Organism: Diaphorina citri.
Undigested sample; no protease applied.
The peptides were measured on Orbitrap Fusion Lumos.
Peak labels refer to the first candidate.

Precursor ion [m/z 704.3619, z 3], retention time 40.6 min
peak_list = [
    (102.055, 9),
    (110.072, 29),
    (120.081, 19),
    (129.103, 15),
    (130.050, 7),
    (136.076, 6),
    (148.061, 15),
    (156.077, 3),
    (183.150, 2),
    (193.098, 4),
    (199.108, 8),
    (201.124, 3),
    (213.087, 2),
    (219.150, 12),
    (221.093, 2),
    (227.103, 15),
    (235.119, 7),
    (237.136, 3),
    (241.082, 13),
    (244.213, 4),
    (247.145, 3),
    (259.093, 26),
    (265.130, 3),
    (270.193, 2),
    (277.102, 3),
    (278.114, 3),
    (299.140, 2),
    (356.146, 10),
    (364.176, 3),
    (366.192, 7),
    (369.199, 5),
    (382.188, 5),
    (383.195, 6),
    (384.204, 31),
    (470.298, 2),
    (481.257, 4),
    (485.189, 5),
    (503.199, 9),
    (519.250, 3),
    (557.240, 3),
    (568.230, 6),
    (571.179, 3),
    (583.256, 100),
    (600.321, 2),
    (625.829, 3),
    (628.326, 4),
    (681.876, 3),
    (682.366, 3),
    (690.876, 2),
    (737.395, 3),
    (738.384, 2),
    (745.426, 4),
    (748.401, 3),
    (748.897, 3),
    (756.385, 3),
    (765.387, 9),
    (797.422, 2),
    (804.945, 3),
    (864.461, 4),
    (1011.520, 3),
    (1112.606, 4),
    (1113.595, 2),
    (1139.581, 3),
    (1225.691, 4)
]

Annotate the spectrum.
y1 +E: 148.061
y2 +E: 277.102
y4 +PE: 503.199
b2 +FV: 247.145
b3 +H: 384.204
b4 +P: 481.257
b5 +F: 628.326
b6 +H: 765.387
b6^2+: 383.195
b7 +V: 864.461
b8 +F: 1011.520
b9 +Q: 1139.581
b11^2+ +KL: 690.876
b12^2+ +D: 748.401
b13^2+ +L: 804.945
y1-H2O: 130.050
y2-H2O: 259.093
y4-H2O: 485.189
b3-H2O: 366.192
b10-NH3^2+: 625.829
b11-H2O^2+: 681.876
b11-NH3^2+: 682.366
a2: 219.150
a6: 737.395
internal-PE-CO: 199.108
internal-PE: 227.103
internal-HP: 235.119
internal-VH: 237.136
internal-PEE: 356.146
internal-HPF: 382.188
internal-KLDL: 470.298
internal-HPFH: 519.250
internal-PFHVFQ: 756.385
immonium E: 102.055
immonium H: 110.072
immonium F: 120.081
b12^2+ 13C: 748.897

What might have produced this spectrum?
FVHPFHVFQKLDLPEEE, confident

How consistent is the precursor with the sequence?
The expected m/z is 704.3581, making the error +5.4 ppm.

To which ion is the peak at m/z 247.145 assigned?
m/z 247.145 corresponds to b2, i.e. the first 2 residues (FV), charge 1+.

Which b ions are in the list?
b2, b3, b4, b5, b6, b7, b8, b9, b11, b12 and b13.